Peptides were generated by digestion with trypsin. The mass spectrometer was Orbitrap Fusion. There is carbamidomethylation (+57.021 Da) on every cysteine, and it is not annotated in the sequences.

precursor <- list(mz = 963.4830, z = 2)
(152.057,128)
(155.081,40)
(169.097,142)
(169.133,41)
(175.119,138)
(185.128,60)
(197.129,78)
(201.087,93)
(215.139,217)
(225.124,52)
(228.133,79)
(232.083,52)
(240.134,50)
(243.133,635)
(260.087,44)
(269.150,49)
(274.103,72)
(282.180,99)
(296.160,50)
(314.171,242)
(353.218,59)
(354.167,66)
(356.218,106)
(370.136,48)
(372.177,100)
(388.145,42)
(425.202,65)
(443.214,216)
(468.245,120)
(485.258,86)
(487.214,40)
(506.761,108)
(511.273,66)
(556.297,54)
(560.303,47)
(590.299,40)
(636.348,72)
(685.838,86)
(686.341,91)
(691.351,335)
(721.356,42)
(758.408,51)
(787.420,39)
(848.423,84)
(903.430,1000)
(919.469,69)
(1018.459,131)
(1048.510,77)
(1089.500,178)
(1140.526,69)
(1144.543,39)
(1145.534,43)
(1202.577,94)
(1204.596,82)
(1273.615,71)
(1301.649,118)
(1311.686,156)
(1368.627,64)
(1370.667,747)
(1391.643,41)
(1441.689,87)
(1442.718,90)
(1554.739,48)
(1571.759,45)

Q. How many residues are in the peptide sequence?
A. The peptide is 18 residues long.

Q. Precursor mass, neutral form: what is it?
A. Taking the proton mass 1.00728 off the m/z and then multiplying by 2 gives 1924.951 Da.

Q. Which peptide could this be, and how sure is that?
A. IEIEAPALADPDTGTAWR (prob. 0.99)

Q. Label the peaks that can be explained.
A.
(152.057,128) n/a
(155.081,40) n/a
(169.097,142) internal AP
(169.133,41) n/a
(175.119,138) y1
(185.128,60) internal AL
(197.129,78) n/a
(201.087,93) internal EA
(215.139,217) a2
(225.124,52) b2-H2O
(228.133,79) n/a
(232.083,52) n/a
(240.134,50) internal APA
(243.133,635) b2
(260.087,44) n/a
(269.150,49) n/a
(274.103,72) internal DTG
(282.180,99) internal PAL
(296.160,50) internal IEA-H2O
(314.171,242) internal IEA
(353.218,59) internal APAL
(354.167,66) internal EIE-H2O
(356.218,106) b3
(370.136,48) n/a
(372.177,100) internal EIE
(388.145,42) n/a
(425.202,65) n/a
(443.214,216) internal EIEA
(468.245,120) internal PALAD
(485.258,86) b4
(487.214,40) n/a
(506.761,108) n/a
(511.273,66) n/a
(556.297,54) b5
(560.303,47) n/a
(590.299,40) y5
(636.348,72) n/a
(685.838,86) y13 2+
(686.341,91) y13 2+ 13C
(691.351,335) y6
(721.356,42) y14 2+
(758.408,51) n/a
(787.420,39) n/a
(848.423,84) n/a
(903.430,1000) y8
(919.469,69) n/a
(1018.459,131) y9
(1048.510,77) n/a
(1089.500,178) y10
(1140.526,69) n/a
(1144.543,39) n/a
(1145.534,43) n/a
(1202.577,94) y11
(1204.596,82) n/a
(1273.615,71) y12
(1301.649,118) n/a
(1311.686,156) n/a
(1368.627,64) n/a
(1370.667,747) y13
(1391.643,41) n/a
(1441.689,87) n/a
(1442.718,90) n/a
(1554.739,48) n/a
(1571.759,45) n/a

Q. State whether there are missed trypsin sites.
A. The peptide contains none.

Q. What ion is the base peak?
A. m/z 903.430 represents y8, namely the last 8 residues (PDTGTAWR), charge 1+.

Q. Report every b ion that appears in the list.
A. b2, b3, b4 and b5.